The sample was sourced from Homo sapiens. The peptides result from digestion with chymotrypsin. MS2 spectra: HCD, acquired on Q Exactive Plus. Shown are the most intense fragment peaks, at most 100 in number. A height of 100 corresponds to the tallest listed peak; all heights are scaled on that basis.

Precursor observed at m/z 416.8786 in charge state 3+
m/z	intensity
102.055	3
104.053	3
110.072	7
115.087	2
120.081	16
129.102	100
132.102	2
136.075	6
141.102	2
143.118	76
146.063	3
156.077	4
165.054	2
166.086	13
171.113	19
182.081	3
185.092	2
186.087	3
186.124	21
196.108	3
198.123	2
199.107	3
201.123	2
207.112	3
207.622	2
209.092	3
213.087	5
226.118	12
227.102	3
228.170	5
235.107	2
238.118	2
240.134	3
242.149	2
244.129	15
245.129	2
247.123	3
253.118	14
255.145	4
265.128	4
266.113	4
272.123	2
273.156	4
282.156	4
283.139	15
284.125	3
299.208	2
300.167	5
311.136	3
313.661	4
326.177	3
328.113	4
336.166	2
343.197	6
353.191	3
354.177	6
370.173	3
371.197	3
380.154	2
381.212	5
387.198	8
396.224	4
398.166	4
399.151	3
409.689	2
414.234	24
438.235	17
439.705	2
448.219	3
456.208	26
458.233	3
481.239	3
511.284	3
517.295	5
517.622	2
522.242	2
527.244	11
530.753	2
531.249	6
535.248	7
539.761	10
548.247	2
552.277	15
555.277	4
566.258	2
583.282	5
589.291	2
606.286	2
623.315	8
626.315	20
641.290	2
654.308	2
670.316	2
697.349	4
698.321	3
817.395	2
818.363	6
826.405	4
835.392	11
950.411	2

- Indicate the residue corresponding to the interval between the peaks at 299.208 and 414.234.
  Observed 115.026, residue mass 115.027, matched to aspartate (D).

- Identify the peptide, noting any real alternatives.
  AVKDPDANGKSF, probability 99%

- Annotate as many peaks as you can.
  120.08 = imm(F), 141.10 = b3-18^2+, 143.12 = a2, 166.09 = y1, 171.11 = b2, 185.09 = int. DP-28, 186.09 = int. AN, 186.12 = int. GK, 199.11 = b4-17^2+, 207.62 = b4^2+, 213.09 = int. DP, 228.17 = int. VK, 235.11 = y2-18, 244.13 = int. KD, 253.12 = y2, 255.15 = int. GKS-18, 273.16 = int. GKS, 284.13 = int. PDA, 299.21 = b3, 300.17 = int. NGK, 313.66 = b6^2+, 328.11 = int. DPD, 343.20 = int. VKD, 381.21 = y3, 387.20 = int. NGKS, 396.22 = b4-18, 398.17 = int. PDAN, 399.15 = int. DPDA, 409.69 = y8-17^2+, 414.23 = b4, 438.24 = y4, 456.21 = int. KDPD, 511.28 = b5, 530.75 = y10-18^2+, 531.25 = y10-17^2+, 535.25 = y5-17, 539.76 = y10^2+, 552.28 = y5, 583.28 = int. PDANGK, 589.29 = y11^2+, 606.29 = y6-17, 623.32 = y6, 626.32 = b6, 697.35 = b7, 818.36 = y8-17, 835.39 = y8, 950.41 = y9

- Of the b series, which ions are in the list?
  b2, b3, b4, b5, b6 and b7.

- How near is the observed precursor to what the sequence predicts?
  Theory gives m/z 416.8788; the error is then -0.5 ppm.

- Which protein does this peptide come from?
  NADH dehydrogenase [ubiquinone] 1 alpha subcomplex subunit 9, mitochondrial (NDUFA9, Q16795), residues 252 to 263.